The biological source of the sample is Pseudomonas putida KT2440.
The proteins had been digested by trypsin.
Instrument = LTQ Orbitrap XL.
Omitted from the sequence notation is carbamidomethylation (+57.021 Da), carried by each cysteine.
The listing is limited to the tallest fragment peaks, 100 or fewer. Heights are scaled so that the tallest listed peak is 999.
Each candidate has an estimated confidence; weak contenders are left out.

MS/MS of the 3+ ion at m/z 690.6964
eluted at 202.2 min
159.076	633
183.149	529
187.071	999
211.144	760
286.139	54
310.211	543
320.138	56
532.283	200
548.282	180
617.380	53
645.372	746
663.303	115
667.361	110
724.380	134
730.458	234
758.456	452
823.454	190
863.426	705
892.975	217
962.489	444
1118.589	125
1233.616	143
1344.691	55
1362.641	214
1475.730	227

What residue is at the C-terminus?
K, that is, lysine.

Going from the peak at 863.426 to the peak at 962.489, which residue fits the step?
A difference of 99.063 is observed; it matches valine (V), residue mass 99.068.

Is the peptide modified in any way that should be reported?
No, none to report.

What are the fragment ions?
187.071 (b2), 211.144 (PL internal), 863.426 (y7), 159.076 (a2), 310.211 (VPL internal), 183.149 (PL-CO internal), 962.489 (y8), 1475.730 (y13), 892.975 (y16^2), 1362.641 (y12), 548.282 (y4), 1233.616 (y11), 1118.589 (y10), 663.303 (y5), 667.361 (PLVLED internal), 286.139 (b3)

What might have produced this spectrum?
DAVPLVLEDGVVSLDTHYK (confidence 0.99)

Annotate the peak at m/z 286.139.
m/z 286.139 is assigned as b3, that is, the first 3 residues (DAV), charge 1+.

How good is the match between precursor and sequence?
A theoretical m/z of 690.6966 puts the error at -0.3 ppm.